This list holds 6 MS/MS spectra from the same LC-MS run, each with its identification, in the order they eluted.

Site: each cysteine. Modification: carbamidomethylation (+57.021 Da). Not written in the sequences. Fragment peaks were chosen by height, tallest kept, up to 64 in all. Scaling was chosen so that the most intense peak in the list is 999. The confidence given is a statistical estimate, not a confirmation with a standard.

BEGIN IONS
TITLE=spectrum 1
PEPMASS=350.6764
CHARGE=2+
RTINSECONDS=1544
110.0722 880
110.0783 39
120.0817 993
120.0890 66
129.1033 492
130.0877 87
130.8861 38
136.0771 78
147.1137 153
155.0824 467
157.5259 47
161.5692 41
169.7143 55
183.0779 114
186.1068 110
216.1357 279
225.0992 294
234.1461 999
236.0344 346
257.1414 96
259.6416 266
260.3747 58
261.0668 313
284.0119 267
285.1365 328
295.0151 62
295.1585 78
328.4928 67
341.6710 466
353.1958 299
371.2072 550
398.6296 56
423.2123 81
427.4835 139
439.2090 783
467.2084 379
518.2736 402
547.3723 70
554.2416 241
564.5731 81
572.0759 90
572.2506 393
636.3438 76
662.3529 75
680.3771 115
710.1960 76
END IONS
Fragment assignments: 110.0722 is immonium H, 120.0817 is immonium F, 129.1033 is y1-H2O, 130.0877 is y1-NH3, 147.1137 is y1, 155.0824 is a2, 183.0779 is b2, 216.1357 is y2-H2O, 225.0992 is b4-H2O(2+), 234.1461 is y2, 257.1414 is internal FH-CO, 259.6416 is y4(2+), 285.1365 is internal FH, 295.1585 is y5(2+), 341.6710 is precursor-H2O(2+), 353.1958 is y3-H2O, 371.2072 is y3, 439.2090 is a4, 467.2084 is b4, 518.2736 is y4, 554.2416 is b5
Candidate: [-17.0265]-QAFHSK
How sure: 99%
Other possibilities: n/a

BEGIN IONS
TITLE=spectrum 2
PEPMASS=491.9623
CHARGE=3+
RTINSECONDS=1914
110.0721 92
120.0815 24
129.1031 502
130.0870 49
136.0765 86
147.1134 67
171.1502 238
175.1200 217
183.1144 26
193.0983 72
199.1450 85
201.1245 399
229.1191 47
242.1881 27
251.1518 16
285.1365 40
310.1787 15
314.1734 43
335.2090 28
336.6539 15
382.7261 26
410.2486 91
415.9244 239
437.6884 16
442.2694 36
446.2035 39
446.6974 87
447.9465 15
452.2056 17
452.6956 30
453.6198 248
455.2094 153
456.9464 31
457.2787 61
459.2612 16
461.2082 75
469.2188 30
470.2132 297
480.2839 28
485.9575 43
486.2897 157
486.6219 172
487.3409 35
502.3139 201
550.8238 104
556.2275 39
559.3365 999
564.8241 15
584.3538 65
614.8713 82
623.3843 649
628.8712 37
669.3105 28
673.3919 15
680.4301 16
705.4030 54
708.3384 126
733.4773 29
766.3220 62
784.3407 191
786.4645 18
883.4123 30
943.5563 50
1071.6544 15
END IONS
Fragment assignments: 120.0815 is immonium F, 175.1200 is y1, 201.1245 is a2, 229.1191 is b2, 242.1881 is internal LK, 415.9244 is y11(3+), 453.6198 is y12(3+), 485.9575 is precursor-H2O(3+), 486.2897 is precursor-NH3(3+), 486.6219 is precursor-NH3(3+) isotope, 487.3409 is y4, 502.3139 is y9(2+), 550.8238 is y10-NH3(2+), 559.3365 is y10(2+), 614.8713 is y11-NH3(2+), 623.3843 is y11(2+), 733.4773 is y6
Candidate: DLKNGGRFVALKR
How sure: 99%
Other possibilities: n/a

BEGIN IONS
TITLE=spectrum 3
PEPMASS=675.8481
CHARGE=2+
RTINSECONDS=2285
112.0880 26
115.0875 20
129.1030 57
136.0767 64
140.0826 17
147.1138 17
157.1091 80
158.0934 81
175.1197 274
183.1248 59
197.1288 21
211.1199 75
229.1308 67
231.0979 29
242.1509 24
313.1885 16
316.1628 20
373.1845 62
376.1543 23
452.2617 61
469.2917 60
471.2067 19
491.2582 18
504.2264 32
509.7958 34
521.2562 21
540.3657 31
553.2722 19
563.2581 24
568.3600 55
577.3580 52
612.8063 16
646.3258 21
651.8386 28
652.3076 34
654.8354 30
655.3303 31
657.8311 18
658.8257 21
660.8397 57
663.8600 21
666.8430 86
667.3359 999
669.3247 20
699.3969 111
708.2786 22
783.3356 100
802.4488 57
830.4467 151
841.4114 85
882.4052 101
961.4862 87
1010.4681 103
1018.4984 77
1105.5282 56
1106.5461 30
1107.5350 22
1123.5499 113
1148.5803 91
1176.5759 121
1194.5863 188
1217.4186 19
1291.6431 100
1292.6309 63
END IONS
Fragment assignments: 112.0880 is immonium R-NH3, 157.1091 is y1-H2O, 158.0934 is y1-NH3, 175.1197 is y1, 211.1199 is b2-NH3, 229.1308 is y2-NH3, 242.1509 is internal IQ, 313.1885 is internal AIQ, 316.1628 is y3-NH3, 373.1845 is y4-NH3, 452.2617 is b4-NH3, 469.2917 is b4, 504.2264 is y5-NH3, 521.2562 is y5, 540.3657 is a5, 553.2722 is b10(2+), 568.3600 is b5, 666.8430 is precursor-H2O(2+), 667.3359 is precursor-NH3(2+), 699.3969 is b6, 783.3356 is y7, 802.4488 is a7, 830.4467 is b7, 882.4052 is y8, 961.4862 is b8, 1010.4681 is y9, 1018.4984 is b9, 1105.5282 is b10, 1123.5499 is y10, 1148.5803 is a11, 1176.5759 is b11, 1194.5863 is y11
Candidate: RAIQVMMMGSAR
How sure: 99%
Other possibilities: n/a

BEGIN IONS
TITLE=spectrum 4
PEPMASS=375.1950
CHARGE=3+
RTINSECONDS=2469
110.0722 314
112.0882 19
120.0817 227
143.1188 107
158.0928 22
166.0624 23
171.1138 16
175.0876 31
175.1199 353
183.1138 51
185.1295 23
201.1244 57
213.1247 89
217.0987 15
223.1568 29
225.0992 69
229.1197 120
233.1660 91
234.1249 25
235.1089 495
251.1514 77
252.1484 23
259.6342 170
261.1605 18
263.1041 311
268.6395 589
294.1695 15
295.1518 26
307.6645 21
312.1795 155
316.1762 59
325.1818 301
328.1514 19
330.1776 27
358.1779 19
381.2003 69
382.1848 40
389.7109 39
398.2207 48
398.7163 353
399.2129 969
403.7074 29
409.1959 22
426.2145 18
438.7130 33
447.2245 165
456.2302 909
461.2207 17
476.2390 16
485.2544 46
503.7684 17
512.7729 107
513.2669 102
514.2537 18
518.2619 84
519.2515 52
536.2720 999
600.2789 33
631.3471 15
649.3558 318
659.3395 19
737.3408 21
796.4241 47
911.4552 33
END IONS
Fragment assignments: 110.0722 is immonium H, 112.0882 is immonium R-NH3, 120.0817 is immonium F, 158.0928 is y1-NH3, 175.1199 is y1, 185.1295 is a2, 201.1244 is internal LD-CO, 213.1247 is b2, 223.1568 is internal LH-CO, 225.0992 is internal HS, 229.1197 is internal LD, 233.1660 is internal FL-CO, 235.1089 is internal DF-CO, 251.1514 is internal LH, 259.6342 is y4-H2O(2+), 261.1605 is internal FL, 263.1041 is internal DF, 268.6395 is y4(2+), 294.1695 is y2-H2O, 295.1518 is y2-NH3, 312.1795 is y2, 316.1762 is y5-H2O(2+), 325.1818 is y5(2+), 328.1514 is b3, 381.2003 is y3-H2O, 382.1848 is y3-NH3, 389.7109 is y6-H2O(2+), 398.2207 is internal FLH, 398.7163 is y6(2+), 399.2129 is y3, 447.2245 is y7-H2O(2+), 456.2302 is y7(2+), 485.2544 is internal FLHS, 503.7684 is y8-H2O(2+), 512.7729 is y8(2+), 518.2619 is y4-H2O, 536.2720 is y4, 631.3471 is y5-H2O, 649.3558 is y5, 796.4241 is y6, 911.4552 is y7
Candidate: [+42.0106]-GLDFLHSHR
How sure: 99%
Other possibilities: n/a

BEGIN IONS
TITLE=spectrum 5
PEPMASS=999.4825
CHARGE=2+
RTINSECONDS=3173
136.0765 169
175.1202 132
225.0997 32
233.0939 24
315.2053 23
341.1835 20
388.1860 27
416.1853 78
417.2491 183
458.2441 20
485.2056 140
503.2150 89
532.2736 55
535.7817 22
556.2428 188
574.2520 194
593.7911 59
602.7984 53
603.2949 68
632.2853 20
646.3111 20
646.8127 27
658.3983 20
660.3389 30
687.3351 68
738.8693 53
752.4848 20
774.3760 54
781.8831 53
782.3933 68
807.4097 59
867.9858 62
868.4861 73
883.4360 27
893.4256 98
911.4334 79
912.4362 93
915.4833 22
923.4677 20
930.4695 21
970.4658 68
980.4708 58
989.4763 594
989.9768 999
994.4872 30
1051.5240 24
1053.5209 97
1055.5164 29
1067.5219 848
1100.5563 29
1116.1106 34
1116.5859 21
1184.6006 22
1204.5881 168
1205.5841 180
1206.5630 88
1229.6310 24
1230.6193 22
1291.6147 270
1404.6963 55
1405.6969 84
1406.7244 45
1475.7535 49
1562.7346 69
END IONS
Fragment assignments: 136.0765 is immonium Y, 175.1202 is y1, 225.0997 is internal SH, 417.2491 is y3, 532.2736 is y4, 593.7911 is y9-H2O(2+), 602.7984 is y9(2+), 603.2949 is y9(2+) isotope, 646.3111 is y10(2+), 646.8127 is y10(2+) isotope, 660.3389 is y5, 781.8831 is y13(2+), 807.4097 is y6, 930.4695 is b9, 970.4658 is y7, 989.9768 is precursor-H2O(2+), 1067.5219 is y8, 1204.5881 is y9, 1205.5841 is y9 isotope, 1291.6147 is y10, 1404.6963 is y11, 1405.6969 is y11 isotope, 1475.7535 is y12, 1562.7346 is y13
Candidate: ISAYSALSHPYFQDLER at M+1
How sure: 90%
Other possibilities: n/a

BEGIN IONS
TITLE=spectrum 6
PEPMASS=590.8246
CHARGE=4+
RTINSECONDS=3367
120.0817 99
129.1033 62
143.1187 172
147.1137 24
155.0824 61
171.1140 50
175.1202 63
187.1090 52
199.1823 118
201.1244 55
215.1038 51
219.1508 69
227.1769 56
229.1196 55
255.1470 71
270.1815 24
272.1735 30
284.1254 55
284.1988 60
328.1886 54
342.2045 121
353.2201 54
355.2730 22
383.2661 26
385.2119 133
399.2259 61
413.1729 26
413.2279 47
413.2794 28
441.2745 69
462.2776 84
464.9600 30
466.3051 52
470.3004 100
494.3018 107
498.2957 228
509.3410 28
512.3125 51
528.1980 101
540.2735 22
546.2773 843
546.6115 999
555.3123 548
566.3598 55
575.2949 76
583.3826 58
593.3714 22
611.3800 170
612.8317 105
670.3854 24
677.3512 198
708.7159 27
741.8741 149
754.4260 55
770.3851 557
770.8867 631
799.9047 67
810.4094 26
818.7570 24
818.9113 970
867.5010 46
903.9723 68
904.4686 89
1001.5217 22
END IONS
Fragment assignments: 143.1187 is internal IG-CO, 155.0824 is internal PG, 171.1140 is internal IG, 175.1202 is y1, 187.1090 is internal DV-CO, 199.1823 is a2, 201.1244 is internal LD-CO, 215.1038 is internal DV, 227.1769 is b2, 229.1196 is internal LD, 255.1470 is y2-NH3, 270.1815 is internal VIG, 272.1735 is y2, 284.1254 is internal PGE, 284.1988 is internal IGL, 328.1886 is internal LDV, 342.2045 is b3, 383.2661 is internal VIGL, 385.2119 is internal DVIG, 399.2259 is internal DVAL, 413.2794 is a4, 441.2745 is b4, 462.2776 is y8(2+), 528.1980 is internal PGEED, 546.2773 is y14(3+), 546.6115 is y14(3+) isotope, 555.3123 is y9(2+), 583.3826 is a6, 593.3714 is b6-H2O, 611.3800 is b6, 612.8317 is y10(2+), 677.3512 is y11(2+), 741.8741 is y12(2+), 770.3851 is y13(2+), 770.8867 is y13(2+) isotope, 818.9113 is y14(2+), 903.9723 is y16(2+), 904.4686 is y16(2+) isotope, 1001.5217 is y18-NH3(2+)
Candidate: ILDVIGLPGEEDWPRDVALPR
How sure: 99%
Other possibilities: n/a

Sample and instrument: The sample derives from Homo sapiens. Protease for the digest: trypsin. MS2 fragmentation method: HCD.